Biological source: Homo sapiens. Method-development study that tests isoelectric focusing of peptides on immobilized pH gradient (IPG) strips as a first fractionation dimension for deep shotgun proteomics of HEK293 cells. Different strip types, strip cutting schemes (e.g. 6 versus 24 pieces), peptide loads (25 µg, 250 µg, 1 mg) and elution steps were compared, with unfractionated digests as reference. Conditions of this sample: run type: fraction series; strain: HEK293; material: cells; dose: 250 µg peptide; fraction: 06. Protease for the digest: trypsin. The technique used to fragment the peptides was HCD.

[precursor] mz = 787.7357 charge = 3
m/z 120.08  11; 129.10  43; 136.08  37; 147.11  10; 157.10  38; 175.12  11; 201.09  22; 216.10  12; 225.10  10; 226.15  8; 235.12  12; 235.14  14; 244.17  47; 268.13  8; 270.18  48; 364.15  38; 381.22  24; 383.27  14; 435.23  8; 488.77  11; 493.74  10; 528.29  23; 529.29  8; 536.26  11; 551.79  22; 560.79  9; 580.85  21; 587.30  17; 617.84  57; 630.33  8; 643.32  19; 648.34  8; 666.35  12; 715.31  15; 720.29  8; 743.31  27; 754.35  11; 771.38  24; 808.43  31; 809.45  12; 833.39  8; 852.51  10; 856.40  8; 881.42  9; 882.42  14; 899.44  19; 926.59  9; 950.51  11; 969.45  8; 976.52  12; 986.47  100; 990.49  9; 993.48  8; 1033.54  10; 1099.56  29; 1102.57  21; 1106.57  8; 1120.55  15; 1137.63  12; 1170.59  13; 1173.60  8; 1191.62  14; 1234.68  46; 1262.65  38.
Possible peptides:
1. (+43.01)-IILNSHSPAGSAAISQQDFHPK [99%]
PTMs: carbamylation on the N-terminus
Monoisotopic mass: 2360.1873 Da
Precursor error: -0.9 ppm
Matched intensity: 62%
Cleavages seen: 17 of 21
Species: Homo sapiens
Precursor neutral mass: 2360.185 Da
Residues whose order the peaks leave open: N4-S7, P8-A9
Ion assignments:
Imm-F	120.08
a1	129.10
y1	147.11
b1	157.10
internal-SQ	216.10
internal-SH	225.10
y2-18	226.15
internal-HP	235.12
y2	244.17
b2	270.18
y3	381.22
b3	383.27
b9(2+)	488.77
y8(2+)	493.74
y4	528.29
b11-18(2+)	551.79
b11(2+)	560.79
b12-18(2+)	587.30
y5	643.32
y6-17	754.35
y6	771.38
b7	808.43
y7-18	881.42
y7-17	882.42
y7	899.44
y8-17	969.45
b9	976.52
y8	986.47
b10	1033.54
y9	1099.56
b11-18	1102.57
y10	1170.59
b12-18	1173.60
b12	1191.62
b13	1262.65